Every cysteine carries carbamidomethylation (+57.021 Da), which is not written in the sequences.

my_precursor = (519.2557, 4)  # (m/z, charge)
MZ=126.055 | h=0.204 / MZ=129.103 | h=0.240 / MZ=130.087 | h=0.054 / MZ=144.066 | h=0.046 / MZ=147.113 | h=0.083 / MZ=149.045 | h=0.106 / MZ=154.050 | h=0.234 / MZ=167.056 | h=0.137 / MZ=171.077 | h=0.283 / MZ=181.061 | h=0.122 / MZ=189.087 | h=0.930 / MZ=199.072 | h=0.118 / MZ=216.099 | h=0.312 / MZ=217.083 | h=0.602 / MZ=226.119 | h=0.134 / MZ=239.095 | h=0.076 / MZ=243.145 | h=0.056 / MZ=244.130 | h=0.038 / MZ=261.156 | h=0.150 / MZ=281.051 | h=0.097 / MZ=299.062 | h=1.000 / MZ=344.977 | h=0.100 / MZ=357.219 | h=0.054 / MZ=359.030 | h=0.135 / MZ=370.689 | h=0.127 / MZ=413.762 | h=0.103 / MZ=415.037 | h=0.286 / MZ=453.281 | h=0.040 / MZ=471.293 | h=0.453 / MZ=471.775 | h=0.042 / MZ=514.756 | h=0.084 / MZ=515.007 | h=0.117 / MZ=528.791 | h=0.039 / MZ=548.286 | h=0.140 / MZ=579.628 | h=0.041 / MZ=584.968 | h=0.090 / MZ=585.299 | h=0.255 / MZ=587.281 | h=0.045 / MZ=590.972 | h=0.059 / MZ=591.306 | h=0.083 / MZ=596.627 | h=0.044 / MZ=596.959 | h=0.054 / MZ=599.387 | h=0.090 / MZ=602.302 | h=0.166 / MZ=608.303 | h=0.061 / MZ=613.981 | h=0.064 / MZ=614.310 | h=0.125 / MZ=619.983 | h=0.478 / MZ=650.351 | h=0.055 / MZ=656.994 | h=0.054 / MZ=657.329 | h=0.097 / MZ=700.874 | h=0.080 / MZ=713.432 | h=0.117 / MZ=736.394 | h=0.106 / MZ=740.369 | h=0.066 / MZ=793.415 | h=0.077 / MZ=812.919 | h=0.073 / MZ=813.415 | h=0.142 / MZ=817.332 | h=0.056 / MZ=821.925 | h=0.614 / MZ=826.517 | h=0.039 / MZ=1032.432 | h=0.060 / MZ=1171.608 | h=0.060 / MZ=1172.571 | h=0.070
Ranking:
1. SESQGNATKN(deam)DDLNKPINK, probability 99%
Modified residues: deamidation on N10
Chemical formula: C84H140N26O35
Monoisotopic mass: 2072.9974 Da
Matched intensity: 56%
Cleavages seen: 15 of 18
From protein: Sister chromatid cohesion protein PDS5 homolog A (PDS5A, Q29RF7)
Protein positions: 1276-1294
Order not shown by the fragments: S1-E2, P16-I17
Explained peaks:
147.113	y1
261.156	y2
471.293	y4
599.387	y5
713.432	y6
357.219	y6++
826.517	y7
413.762	y7++
528.791	y9++
1171.608	y10
650.351	y11++
700.874	y12++
736.394	y13++
793.415	y14++
821.925	y15++
548.286	y15+++
590.972	y16+++
619.983	y17+++
217.083	b2
129.103	y1-H2O
130.087	y1-NH3
243.145	y2-H2O
244.130	y2-NH3
453.281	y4-H2O
812.919	y15-H2O++
813.415	y15-NH3++
199.072	b2-H2O
189.087	a2
514.756	precursor-H2O++++
515.007	precursor-NH3++++
216.099	int(SQ)
591.306	y16+++ M+1

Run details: Derived from Homo sapiens. Digestion of the proteins employed trypsin. MS/MS fragmentation: HCD.